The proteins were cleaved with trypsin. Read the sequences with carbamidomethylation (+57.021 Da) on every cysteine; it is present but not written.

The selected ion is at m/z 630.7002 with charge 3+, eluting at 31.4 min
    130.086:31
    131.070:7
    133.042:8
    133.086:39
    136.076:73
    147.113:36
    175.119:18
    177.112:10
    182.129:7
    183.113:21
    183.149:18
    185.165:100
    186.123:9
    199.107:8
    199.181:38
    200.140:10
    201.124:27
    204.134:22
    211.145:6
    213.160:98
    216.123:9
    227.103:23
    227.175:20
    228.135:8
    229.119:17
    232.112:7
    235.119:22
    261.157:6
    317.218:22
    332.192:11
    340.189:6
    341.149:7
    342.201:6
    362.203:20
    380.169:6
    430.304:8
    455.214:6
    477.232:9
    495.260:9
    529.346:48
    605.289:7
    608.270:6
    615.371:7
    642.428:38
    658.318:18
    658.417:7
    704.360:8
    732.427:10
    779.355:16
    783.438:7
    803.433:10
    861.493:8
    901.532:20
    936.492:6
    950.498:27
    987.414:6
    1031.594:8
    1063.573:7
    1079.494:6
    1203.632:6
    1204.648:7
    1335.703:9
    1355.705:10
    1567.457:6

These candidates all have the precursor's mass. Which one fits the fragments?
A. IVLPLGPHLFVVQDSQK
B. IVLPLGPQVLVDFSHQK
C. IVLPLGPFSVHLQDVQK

A, i.e. IVLPLGPHLFVVQDSQK. Matched b and y ions by option: 9 for A, 2 for B and 2 for C.

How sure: firm, 99%
Annotated peaks:
- y1, 147.113
- y3, 362.203
- y4, 477.232
- y5, 605.289
- y6, 704.360
- y7, 803.433
- y8, 950.498
- y9, 1063.573
- b2, 213.160
- y1-NH3, 130.086
- a2, 185.165